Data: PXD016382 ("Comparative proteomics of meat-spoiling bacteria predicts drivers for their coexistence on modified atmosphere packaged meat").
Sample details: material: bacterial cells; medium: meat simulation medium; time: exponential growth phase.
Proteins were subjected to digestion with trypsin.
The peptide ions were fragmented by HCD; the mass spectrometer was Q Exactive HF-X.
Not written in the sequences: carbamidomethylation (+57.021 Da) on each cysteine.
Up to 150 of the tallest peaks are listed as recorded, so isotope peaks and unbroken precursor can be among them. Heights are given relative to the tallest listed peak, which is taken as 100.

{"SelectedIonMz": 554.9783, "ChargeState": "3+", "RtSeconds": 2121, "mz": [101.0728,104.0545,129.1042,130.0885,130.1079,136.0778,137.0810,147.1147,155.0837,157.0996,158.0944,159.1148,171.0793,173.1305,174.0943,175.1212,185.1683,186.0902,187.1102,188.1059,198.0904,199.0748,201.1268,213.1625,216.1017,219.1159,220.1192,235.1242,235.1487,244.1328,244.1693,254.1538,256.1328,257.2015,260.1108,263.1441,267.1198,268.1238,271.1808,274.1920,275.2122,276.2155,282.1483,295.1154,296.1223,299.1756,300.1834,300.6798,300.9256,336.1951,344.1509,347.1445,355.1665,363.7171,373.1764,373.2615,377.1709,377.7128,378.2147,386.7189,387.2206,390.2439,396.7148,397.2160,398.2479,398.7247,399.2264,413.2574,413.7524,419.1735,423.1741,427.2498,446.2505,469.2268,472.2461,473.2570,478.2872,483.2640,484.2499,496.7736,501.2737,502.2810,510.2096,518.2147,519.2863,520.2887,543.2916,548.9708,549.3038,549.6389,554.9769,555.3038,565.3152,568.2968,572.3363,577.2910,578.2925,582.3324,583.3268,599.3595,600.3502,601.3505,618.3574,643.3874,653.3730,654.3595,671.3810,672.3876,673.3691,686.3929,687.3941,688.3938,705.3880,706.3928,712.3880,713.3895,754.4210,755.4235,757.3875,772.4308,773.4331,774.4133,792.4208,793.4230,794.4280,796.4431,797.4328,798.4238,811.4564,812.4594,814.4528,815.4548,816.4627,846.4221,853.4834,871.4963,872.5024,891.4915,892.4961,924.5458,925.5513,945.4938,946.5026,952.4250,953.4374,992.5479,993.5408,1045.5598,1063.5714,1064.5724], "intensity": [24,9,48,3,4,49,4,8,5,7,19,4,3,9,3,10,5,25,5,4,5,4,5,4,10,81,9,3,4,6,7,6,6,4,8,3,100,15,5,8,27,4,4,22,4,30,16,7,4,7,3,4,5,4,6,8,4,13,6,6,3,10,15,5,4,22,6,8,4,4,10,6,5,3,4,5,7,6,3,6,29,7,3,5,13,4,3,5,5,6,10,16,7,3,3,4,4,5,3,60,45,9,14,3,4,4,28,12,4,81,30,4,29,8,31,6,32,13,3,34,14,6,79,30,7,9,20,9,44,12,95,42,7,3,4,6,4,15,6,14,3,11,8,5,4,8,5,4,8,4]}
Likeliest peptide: KGDTVVATVSSVEDKK [secure]
Mods: none
Molecular formula: C70H123N19O27
Calculated monoisotopic mass: 1661.8836 Da
Precursor error: +17.7 ppm
Explained intensity: 38%
Bonds covered: 11 of 15
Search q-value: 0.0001
Protein match: 30S ribosomal protein S1 (rpfA, A0A1D2LUN4)
Position in protein: 15-30
Organism: Brochothrix thermosphacta
Order not shown by the fragments: K1-V5
Ion assignments: 147.11 = y1 +K | 275.21 = y2 +K | 390.24 = y3 +D | 519.29 = y4 +E | 618.36 = y5 +V | 705.39 = y6 +S | 792.42 = y7 +S | 396.71 = y7++ | 891.49 = y8 +V | 446.25 = y8++ | 992.55 = y9 +T | 496.77 = y9++ | 1063.57 = y10 +A | 501.27 = b5 | 600.35 = b6 +V | 671.38 = b7 +A | 336.20 = b7++ | 772.43 = b8 +T | 386.72 = b8++ | 871.50 = b9 +V | 1045.56 = b11 +SS | 129.10 = y1-H2O | 130.09 = y1-NH3 | 257.20 = y2-H2O | 187.11 = y3-NH3++ | 774.41 = y7-H2O | 673.37 = y13-NH3++ | 483.26 = b5-H2O | 484.25 = b5-NH3 | 582.33 = b6-H2O | 653.37 = b7-H2O | 654.36 = b7-NH3 | 754.42 = b8-H2O | 377.71 = b8-H2O++ | 853.48 = b9-H2O | 427.25 = b9-H2O++ | 643.39 = a7 | 548.97 = precursor-H2O+++ | 554.98 = precursor+++ | 344.15 = int(VED) | 355.17 = int(EDK-H2O) | 373.18 = int(EDK) | 472.25 = int(VEDK) | 130.11 = y1-H2O isotope | 276.22 = y2 isotope | 378.21 = b8-H2O++ isotope | 387.22 = b8++ isotope | 397.22 = y7++ isotope | 502.28 = b5 isotope | 520.29 = y4 isotope | 549.30 = precursor-H2O+++ isotope | 549.64 = precursor-H2O+++ 2nd isotope | 601.35 = b6 isotope | 672.39 = b7 isotope | 706.39 = y6 isotope | 755.42 = b8-H2O isotope | 773.43 = b8 isotope | 793.42 = y7 isotope | 794.43 = y7 2nd isotope | 872.50 = b9 isotope | 892.50 = y8 isotope | 1064.57 = y10 isotope
Likely also present: NAIVFSPHPK/2 at m/z 555.32, with 186.09 = b2 | 244.17 = y2 | 299.18 = b3 | 398.25 = b4 | 478.29 = y4 | 565.32 = y5 | 712.39 = y6 | 811.46 = y7 | 924.55 = y8